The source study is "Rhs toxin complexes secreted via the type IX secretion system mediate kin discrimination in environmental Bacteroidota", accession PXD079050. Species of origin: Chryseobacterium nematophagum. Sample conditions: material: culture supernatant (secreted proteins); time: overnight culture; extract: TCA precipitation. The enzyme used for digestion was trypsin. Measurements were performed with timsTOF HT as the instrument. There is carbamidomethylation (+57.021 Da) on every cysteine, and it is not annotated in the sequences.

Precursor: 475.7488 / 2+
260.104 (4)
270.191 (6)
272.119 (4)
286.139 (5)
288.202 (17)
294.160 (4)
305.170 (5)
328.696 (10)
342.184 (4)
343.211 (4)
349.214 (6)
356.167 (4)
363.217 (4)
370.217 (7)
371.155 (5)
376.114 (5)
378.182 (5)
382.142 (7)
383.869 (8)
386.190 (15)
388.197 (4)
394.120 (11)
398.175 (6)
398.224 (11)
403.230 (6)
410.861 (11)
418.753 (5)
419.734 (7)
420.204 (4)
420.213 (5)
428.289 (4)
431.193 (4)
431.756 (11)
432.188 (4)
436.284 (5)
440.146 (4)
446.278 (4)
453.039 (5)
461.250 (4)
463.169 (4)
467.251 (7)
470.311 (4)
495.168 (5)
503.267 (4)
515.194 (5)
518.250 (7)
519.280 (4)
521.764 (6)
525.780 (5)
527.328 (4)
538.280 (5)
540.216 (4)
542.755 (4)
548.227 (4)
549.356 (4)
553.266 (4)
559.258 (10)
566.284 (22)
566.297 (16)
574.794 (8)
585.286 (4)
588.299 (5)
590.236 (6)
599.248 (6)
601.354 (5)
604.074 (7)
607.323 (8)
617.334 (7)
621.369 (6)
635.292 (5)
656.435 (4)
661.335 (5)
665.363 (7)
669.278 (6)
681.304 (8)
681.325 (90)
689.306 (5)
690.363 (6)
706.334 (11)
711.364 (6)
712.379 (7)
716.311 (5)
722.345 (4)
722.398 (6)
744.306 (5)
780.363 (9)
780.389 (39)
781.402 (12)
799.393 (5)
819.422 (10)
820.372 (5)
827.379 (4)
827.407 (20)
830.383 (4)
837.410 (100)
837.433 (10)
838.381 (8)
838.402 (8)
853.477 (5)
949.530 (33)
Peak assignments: 288.20 -> y2 +LR, 403.23 -> y3 +D, 566.30 -> y4 +Y, 681.33 -> y5 +D, 780.39 -> y6 +V, 837.41 -> y7 +G, 270.19 -> y2-H2O, 820.37 -> y7-NH3
Proposed peptide: LGVDYDLR
Confidence: 99%
Close rivals: n/a
Formula: C42H67N11O14; Theoretical neutral mass: 949.4869 Da; Share of listed intensity explained: 32%; Backbone bonds with an ion: 6 of 7; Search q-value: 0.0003; Observed mass: 949.483 Da; Order not fixed by the main ion series: L7-R8